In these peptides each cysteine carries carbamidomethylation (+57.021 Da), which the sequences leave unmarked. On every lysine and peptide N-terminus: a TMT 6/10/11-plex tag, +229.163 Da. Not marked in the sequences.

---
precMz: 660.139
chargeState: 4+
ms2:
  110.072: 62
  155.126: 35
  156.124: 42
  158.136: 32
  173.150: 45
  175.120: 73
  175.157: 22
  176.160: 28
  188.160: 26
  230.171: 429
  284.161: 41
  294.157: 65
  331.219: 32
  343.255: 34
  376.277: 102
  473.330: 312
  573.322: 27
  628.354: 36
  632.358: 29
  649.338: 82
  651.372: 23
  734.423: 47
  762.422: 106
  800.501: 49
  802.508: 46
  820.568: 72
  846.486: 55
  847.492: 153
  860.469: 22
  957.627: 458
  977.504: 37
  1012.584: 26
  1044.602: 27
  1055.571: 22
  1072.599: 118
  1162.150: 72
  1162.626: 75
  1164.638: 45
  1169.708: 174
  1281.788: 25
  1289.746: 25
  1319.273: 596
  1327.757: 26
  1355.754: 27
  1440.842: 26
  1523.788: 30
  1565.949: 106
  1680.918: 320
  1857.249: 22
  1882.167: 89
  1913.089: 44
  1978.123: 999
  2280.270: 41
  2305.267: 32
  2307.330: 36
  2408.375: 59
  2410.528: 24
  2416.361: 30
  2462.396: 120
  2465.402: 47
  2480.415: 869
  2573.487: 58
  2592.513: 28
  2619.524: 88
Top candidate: TGSSSLPGRPSVIPDHSKK, firm, 99%
Formula: C107[13C]12H200N29[15N]3O34
Calculated monoisotopic mass: 2636.5218 Da
Matched intensity: 41%
Bond coverage: 9 of 18
Fragment annotation:
y1 376.277
y3 820.568
y4 957.627
y6 1169.708
y10 1565.949
y18 2307.330
b1 331.219
b5 649.338
b6 762.422
b9 1072.599
b12 1355.754
b15 1680.918
b9-NH3 1055.571
a6 734.423
a9 1044.602
a12 1327.757
parent++ 1319.273
int. PSV 284.161
imm(H) 110.072
cleaved tag 230.171

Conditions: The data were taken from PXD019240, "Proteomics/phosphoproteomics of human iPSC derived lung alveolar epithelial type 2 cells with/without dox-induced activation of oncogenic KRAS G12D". Sample species: Homo sapiens. Conditions of this sample: strain: iPSC line with NKX2-1 GFP and SFTPC tdTomato reporters; material: iPSC-derived alveolar epithelial type 2 cells; genotype: doxycycline-inducible KRAS G12D in AAVS1; extract: whole proteome; tmt mix: doxycycline vs vehicle. The peptides come from proteins digested with trypsin. Instrument: Q Exactive HF-X. Fragments with a clear isotope pattern were recalculated as singly charged ions.